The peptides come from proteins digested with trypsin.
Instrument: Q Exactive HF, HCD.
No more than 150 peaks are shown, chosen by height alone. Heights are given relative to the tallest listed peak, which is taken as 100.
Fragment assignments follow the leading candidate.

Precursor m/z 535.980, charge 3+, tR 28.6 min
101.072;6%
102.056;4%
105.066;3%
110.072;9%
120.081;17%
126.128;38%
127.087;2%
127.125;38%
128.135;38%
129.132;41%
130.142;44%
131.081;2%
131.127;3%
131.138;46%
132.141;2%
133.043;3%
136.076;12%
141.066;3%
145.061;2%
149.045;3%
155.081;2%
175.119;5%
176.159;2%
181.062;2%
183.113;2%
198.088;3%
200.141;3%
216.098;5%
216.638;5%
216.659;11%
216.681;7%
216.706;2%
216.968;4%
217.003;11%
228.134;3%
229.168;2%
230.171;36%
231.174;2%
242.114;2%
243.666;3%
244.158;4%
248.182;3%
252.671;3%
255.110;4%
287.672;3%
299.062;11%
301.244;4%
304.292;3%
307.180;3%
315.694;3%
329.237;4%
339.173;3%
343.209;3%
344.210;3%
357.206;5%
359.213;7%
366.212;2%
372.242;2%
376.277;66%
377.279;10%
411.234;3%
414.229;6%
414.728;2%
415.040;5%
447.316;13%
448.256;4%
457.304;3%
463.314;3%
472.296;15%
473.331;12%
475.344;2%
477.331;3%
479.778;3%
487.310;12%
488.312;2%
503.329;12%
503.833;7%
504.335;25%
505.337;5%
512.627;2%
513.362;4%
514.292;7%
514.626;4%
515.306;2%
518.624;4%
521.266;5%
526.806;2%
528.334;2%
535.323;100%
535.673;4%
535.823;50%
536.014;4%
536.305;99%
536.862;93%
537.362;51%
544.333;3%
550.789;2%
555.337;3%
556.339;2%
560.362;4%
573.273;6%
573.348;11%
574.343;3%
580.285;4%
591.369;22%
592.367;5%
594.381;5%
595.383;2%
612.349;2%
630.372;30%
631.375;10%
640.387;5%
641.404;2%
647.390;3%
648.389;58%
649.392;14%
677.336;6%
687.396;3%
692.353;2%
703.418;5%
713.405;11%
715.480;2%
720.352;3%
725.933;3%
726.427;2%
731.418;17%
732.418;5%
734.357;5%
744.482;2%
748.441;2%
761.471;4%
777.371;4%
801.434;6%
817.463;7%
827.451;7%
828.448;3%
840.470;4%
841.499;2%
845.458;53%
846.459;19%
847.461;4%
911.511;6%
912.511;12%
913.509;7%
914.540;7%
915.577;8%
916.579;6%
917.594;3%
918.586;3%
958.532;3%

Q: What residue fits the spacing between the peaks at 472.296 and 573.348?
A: The residue matching the gap of 101.052 is threonine (T), residue mass 101.048.

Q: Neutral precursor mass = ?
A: From (m/z − 1.00728) × 3 we get 1604.918 Da.

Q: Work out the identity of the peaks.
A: 101.072 = Imm-Q; 102.056 = Imm-E; 126.128 = reporter ion; 127.125 = reporter ion; 128.135 = reporter ion; 129.132 = reporter ion; 130.142 = reporter ion; 131.138 = reporter ion; 132.141 = reporter ion+i; 145.061 = GS internal; 198.088 = TN-H2O internal; 200.141 = NL-CO internal; 216.098 = TN internal; 228.134 = NL internal; 230.171 = tag ion; 231.174 = tag ion+i; 244.158 = y2-NH3^2; 252.671 = y2^2; 287.672 = y3-NH3^2; 315.694 = y4-H2O^2; 359.213 = b1; 376.277 = y1; 377.279 = y1+i; 472.296 = b2; 479.778 = y7-H2O^2; 487.310 = y2-NH3; 488.312 = y2-NH3+i; 504.335 = y2; 505.337 = y2+i; 555.337 = b3-H2O; 556.339 = b3-H2O+i; 573.348 = b3; 574.343 = y3-NH3; 591.369 = y3; 592.367 = y3+i; 612.349 = b4-H2O; 630.372 = b4; 631.375 = b4+i; 648.389 = y4; 649.392 = y4+i; 703.418 = a5; 713.405 = b5-H2O; 731.418 = b5; 732.418 = b5+i; 761.471 = y5; 817.463 = a6; 827.451 = b6-H2O; 828.448 = b6-H2O+i; 845.458 = b6; 846.459 = b6+i; 847.461 = b6+2i; 958.532 = b7

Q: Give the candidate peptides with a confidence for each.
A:
  (+229.16)-ELTGTNLGSQK(+229.16) (0.99)

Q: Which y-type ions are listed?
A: y1, y2, y3, y4 and y5.

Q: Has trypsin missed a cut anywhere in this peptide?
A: Count: 0.